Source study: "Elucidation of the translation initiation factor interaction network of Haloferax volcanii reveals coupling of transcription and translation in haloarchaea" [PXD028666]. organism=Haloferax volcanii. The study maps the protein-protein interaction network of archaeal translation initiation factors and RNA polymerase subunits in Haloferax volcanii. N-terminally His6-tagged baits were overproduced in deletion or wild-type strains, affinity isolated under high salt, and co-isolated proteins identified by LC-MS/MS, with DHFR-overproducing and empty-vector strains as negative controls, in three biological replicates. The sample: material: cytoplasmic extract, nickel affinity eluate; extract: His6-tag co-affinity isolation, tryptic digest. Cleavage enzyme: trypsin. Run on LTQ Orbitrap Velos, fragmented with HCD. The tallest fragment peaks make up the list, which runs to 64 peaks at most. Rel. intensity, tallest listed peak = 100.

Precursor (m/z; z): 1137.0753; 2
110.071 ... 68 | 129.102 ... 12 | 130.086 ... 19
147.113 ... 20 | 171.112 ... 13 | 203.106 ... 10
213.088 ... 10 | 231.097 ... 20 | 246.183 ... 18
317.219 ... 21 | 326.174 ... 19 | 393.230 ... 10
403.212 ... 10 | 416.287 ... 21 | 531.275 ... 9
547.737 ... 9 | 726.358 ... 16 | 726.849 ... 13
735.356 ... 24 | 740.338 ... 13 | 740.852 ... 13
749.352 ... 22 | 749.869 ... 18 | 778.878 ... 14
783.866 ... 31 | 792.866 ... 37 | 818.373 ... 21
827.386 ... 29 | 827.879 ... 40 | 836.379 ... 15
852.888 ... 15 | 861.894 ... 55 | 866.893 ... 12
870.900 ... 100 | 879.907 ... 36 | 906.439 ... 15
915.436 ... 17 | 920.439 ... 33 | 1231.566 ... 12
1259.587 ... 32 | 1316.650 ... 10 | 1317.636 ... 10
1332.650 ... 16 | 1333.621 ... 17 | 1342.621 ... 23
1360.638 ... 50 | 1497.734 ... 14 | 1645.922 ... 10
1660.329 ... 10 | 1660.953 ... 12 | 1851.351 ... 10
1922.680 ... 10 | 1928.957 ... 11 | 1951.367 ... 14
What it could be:
1. ETIEEIREMQTHSSSVVAVK [99%]
Modified residues: none | Precursor mass error: -0.4 ppm | Intensity explained: 65% | Bonds covered: 11 of 19 | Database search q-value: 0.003 | Measured neutral mass: 2272.136 Da | Termini: one end was not made by the enzyme | Residues whose order the peaks leave open: E1-T2, I3-Q10
What each peak is:
110.071 ... 68 (imm. H) | 129.102 ... 12 (y1-H2O) | 130.086 ... 19 (y1-NH3)
147.113 ... 20 (y1) | 171.112 ... 13 (int(VA)) | 203.106 ... 10 (a2)
213.088 ... 10 (b2-H2O) | 231.097 ... 20 (b2) | 246.183 ... 18 (y2)
317.219 ... 21 (y3) | 326.174 ... 19 (b3-H2O) | 393.230 ... 10 (unassigned)
403.212 ... 10 (unassigned) | 416.287 ... 21 (y4) | 531.275 ... 9 (unassigned)
547.737 ... 9 (unassigned) | 726.358 ... 16 (unassigned) | 726.849 ... 13 (unassigned)
735.356 ... 24 (unassigned) | 740.338 ... 13 (b12-H2O++) | 740.852 ... 13 (b12-NH3++)
749.352 ... 22 (b12++) | 749.869 ... 18 (unassigned) | 778.878 ... 14 (unassigned)
783.866 ... 31 (b13-H2O++) | 792.866 ... 37 (b13++) | 818.373 ... 21 (unassigned)
827.386 ... 29 (b14-H2O++) | 827.879 ... 40 (b14-NH3++) | 836.379 ... 15 (b14++)
852.888 ... 15 (unassigned) | 861.894 ... 55 (unassigned) | 866.893 ... 12 (unassigned)
870.900 ... 100 (b15-H2O++) | 879.907 ... 36 (b15++) | 906.439 ... 15 (unassigned)
915.436 ... 17 (unassigned) | 920.439 ... 33 (b16-H2O++) | 1231.566 ... 12 (unassigned)
1259.587 ... 32 (b10) | 1316.650 ... 10 (unassigned) | 1317.636 ... 10 (unassigned)
1332.650 ... 16 (a11) | 1333.621 ... 17 (unassigned) | 1342.621 ... 23 (b11-H2O)
1360.638 ... 50 (b11) | 1497.734 ... 14 (unassigned) | 1645.922 ... 10 (unassigned)
1660.329 ... 10 (unassigned) | 1660.953 ... 12 (unassigned) | 1851.351 ... 10 (unassigned)
1922.680 ... 10 (unassigned) | 1928.957 ... 11 (unassigned) | 1951.367 ... 14 (unassigned)